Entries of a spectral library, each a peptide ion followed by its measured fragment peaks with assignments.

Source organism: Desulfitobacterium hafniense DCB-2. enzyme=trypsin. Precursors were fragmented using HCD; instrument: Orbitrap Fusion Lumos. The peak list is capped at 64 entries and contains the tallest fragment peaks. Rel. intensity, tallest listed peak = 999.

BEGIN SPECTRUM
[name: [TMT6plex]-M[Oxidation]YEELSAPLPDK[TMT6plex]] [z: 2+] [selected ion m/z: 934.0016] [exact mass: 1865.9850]
|Peak m/z|Height|assignment|
|-----|-----|-----|
|110.072|54||
|136.076|103|immonium Y|
|173.150|48||
|176.160|58||
|178.252|502||
|186.153|58||
|188.160|81||
|197.129|86||
|229.168|49||
|230.171|999|tag ion|
|230.178|65||
|247.196|39||
|285.213|107||
|303.223|59||
|313.209|111||
|331.219|95||
|359.214|97||
|376.277|757|y1|
|377.205|38|b1|
|388.241|58||
|402.655|38||
|422.156|36|YEE internal|
|422.262|178||
|430.251|75||
|431.283|48||
|433.241|58||
|448.278|57||
|476.272|74|b2-64|
|489.360|58||
|517.123|35||
|577.318|61||
|588.357|655|y3|
|591.375|38||
|601.841|36||
|602.446|91||
|605.316|149|b3-64|
|616.317|97||
|650.372|43||
|706.363|84||
|734.358|336|b4-64|
|798.354|49|b4|
|798.495|308|y5|
|819.448|46||
|830.557|50||
|847.443|173|b5-64|
|860.406|49||
|869.531|96|y6|
|870.481|40||
|880.502|80||
|902.007|123|precursor-64^2+|
|906.479|50||
|911.443|46|b5|
|916.463|98||
|930.437|75||
|956.567|59|y7|
|987.502|94||
|998.473|76|b6|
|1005.511|165|b7-64|
|1069.645|37|y8|
|1158.553|102||
|1215.646|52|b9-64|
|1252.703|59||
|1269.332|36||
|1271.628|49||
END SPECTRUM
Estimated confidence: 99%

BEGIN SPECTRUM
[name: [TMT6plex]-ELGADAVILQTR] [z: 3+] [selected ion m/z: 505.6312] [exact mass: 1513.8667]
|Peak m/z|Height|assignment|
|-----|-----|-----|
|101.071|21|immonium Q|
|120.081|159||
|143.119|24||
|158.093|47|y1-17|
|159.077|15|AD-28 internal|
|175.120|101|y1|
|185.166|34|VI-28 internal|
|187.072|24|AD internal|
|199.181|50|IL-28 internal|
|212.104|19||
|213.161|18|VI internal|
|227.176|23|IL internal|
|230.171|98|tag ion|
|235.109|15||
|242.151|39|LQ internal|
|244.094|17|GAD internal|
|259.141|57|y2-17|
|276.168|64|y2|
|331.220|47|a1|
|343.256|17||
|355.236|17|ILQ internal|
|359.215|143|b1|
|369.190|41||
|370.174|29||
|376.278|181||
|386.216|25|y3-18|
|387.200|52|y3-17|
|404.227|200|y3|
|418.252|18||
|444.304|17|a2|
|472.299|97|b2|
|489.362|136||
|500.285|30|y4-17|
|517.312|497|y4|
|519.301|21||
|523.311|17||
|529.321|211|b3|
|530.281|17||
|547.295|123||
|572.363|38|a4|
|590.410|40||
|600.359|142|b4|
|613.370|19|y5-17|
|617.385|15||
|630.396|569|y5|
|643.401|28||
|646.364|38||
|691.401|42||
|692.404|48||
|714.384|20||
|715.386|999|b5|
|729.465|118|y6|
|749.370|72||
|758.428|46|a6|
|761.391|204||
|786.423|538|b6|
|800.502|26|y7|
|820.408|41||
|857.496|35|a7|
|863.513|24||
|885.492|163|b7|
|908.460|16||
|909.463|22||
|919.475|21||
END SPECTRUM
Estimated confidence: 99%

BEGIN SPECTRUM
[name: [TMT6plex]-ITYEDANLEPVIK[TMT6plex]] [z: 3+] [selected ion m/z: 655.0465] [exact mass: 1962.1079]
|Peak m/z|Height|assignment|
|-----|-----|-----|
|102.055|61|immonium E|
|120.081|82||
|136.076|87|immonium Y|
|157.098|33||
|159.077|44|DA-28 internal|
|169.134|347|PV-28 internal|
|175.120|53||
|178.254|40||
|183.114|30||
|183.150|38||
|186.088|55|AN internal|
|187.072|37|DA internal|
|197.129|182|PV internal|
|200.140|34|NL-28 internal|
|227.067|36|ED-18 internal|
|228.135|29|NL internal|
|230.171|390|tag ion|
|243.135|30|LE internal|
|245.078|36|ED internal|
|254.151|28||
|296.125|37||
|301.116|34|DAN internal|
|315.261|114|a1|
|343.256|205|b1|
|343.747|27||
|368.709|27||
|376.278|567|y1|
|400.278|26||
|426.294|34|b2-18|
|444.304|253|b2|
|456.341|153||
|475.228|79||
|489.362|770|y2|
|575.306|51||
|579.373|52|a3|
|588.313|31||
|588.431|261|y3|
|589.357|34|b3-18|
|603.410|119||
|607.369|254|b3|
|620.436|36||
|685.365|107||
|685.484|999|y4|
|708.416|54|a4|
|731.469|142||
|736.411|259|b4|
|772.398|48||
|773.401|48||
|779.453|25||
|796.517|57|y5-18|
|814.526|75|y5|
|833.428|59|b5-18|
|851.439|905|b5|
|894.481|36|a6|
|901.441|31||
|902.444|33||
|922.476|435|b6|
|991.499|53||
|1008.524|142|a7|
|1019.501|33|b7-17|
|1036.519|649|b7|
|1149.603|65|b8|
|1215.571|42||
|1278.646|51|b9|
END SPECTRUM
Estimated confidence: 99%